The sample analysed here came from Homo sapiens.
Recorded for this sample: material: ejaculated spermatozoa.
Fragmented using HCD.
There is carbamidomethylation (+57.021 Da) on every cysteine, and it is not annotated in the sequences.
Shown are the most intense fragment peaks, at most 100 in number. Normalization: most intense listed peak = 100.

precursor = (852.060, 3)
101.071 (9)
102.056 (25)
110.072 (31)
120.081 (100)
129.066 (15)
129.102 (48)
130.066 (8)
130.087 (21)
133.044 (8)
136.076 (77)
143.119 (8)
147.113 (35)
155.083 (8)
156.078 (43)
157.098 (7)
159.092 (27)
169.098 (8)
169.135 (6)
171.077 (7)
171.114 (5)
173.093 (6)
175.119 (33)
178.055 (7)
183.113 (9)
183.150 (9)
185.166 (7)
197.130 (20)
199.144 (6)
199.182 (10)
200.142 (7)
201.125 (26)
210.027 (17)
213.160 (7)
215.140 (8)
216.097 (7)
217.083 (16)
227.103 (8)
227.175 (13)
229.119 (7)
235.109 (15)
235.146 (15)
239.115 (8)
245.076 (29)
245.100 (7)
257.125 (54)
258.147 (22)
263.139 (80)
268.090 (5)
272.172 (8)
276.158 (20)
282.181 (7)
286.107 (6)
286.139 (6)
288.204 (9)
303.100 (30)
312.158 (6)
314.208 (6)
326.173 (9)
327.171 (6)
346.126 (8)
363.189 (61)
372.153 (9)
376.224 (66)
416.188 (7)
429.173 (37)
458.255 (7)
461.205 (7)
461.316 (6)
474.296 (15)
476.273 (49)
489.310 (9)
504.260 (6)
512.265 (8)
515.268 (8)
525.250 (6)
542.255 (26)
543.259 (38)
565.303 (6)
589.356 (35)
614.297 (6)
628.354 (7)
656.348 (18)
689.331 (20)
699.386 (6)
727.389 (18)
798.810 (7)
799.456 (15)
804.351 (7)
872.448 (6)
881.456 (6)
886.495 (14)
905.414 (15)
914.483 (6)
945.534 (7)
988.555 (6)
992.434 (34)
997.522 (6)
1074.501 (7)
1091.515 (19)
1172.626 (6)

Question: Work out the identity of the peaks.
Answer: 156.08: y1, 257.13: y2, 129.07: y2 2+, 372.15: y3, 429.17: y4, 542.26: y5, 689.33: y6, 804.35: y7, 905.41: y8, 992.43: y9, 1091.52: y10, 155.08: b2, 543.26: b6, 656.35: b7, 727.39: b8, 239.12: y2-H2O, 525.25: b6-H2O, 872.45: b9-H2O, 515.27: a6, 628.35: a7, 699.39: a8, 286.14: LGD internal, 346.13: TED internal, 102.06: E immonium, 110.07: H immonium, 120.08: F immonium, 136.08: Y immonium

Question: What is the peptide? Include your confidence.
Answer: {"GPM[+15.9949]AGILAYTEDEVVSTDFLGDTH": "99%"}